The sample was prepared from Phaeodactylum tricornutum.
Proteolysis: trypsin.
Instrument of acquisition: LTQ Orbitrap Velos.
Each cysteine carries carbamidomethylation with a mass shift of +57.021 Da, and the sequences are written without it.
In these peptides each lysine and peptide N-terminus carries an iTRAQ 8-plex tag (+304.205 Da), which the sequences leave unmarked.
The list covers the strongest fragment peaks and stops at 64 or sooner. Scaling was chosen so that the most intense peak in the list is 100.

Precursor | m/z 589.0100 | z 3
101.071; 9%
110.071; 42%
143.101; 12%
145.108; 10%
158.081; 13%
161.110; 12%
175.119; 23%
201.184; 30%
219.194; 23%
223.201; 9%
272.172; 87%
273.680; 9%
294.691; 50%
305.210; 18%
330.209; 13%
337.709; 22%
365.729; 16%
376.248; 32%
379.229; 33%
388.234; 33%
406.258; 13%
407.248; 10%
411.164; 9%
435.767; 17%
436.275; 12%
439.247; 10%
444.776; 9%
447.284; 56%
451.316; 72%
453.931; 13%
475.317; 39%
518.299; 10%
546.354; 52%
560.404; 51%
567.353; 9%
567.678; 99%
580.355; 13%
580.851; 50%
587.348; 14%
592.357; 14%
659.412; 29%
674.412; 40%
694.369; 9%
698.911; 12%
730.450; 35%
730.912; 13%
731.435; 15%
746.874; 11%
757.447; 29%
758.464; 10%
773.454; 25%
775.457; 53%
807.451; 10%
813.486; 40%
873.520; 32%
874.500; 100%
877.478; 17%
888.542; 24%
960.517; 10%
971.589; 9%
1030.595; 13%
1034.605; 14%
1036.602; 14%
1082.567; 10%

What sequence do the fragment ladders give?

Charge 3+ and m/z 589.0100 put the neutral mass of the precursor at 1764.008 Da.

y ladder as read from the C-terminus, with water plus a proton (19.018) as the base:
y1 451.316: +432.298 = K(+304.21)
y3 659.412: +208.096 = perhaps A + H (order unknown)
y4 730.450: +71.038 = A
y5 877.478: +147.028 = M(+15.99)
Mass difference, last y ion to MH+: 887.54 = a stretch of undetermined residues

b series | from N-terminus | start H+ (1.007):
b1 376.248: +375.241 = A with the terminal +304.21
b2 447.284: +71.036 = A
b3 546.354: +99.070 = V
b4 674.412: +128.058 = Q
b5 775.457: +101.045 = T
b6 888.542: +113.085 = L/I

These singly charged ions give only part of the sequence: AAVQTLM(ox)A[208.096 Da]K. L stands for leucine or isoleucine, which have the same mass.

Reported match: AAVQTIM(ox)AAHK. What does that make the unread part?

208.096 Da is AH, whose residues add up to 208.096.
The peptide's calculated mass is 1764.018 Da.

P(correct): 99%
Peak annotations: prec-CH4SO+++ 567.678; y1 451.316; b2 447.284; b5 775.457; b3 546.354; y2++ 294.691; Imm-H 110.071; y5-CH4SO 813.486; b4 674.412; y4 730.450; b1 376.248; b5-H2O 757.447; y3 659.412; b6 888.542; whole tag 305.210; y5 877.478; y4++ 365.729; y3++ 330.209; y5-CH4SO++ 407.248; y5++ 439.247; Imm-Q 101.071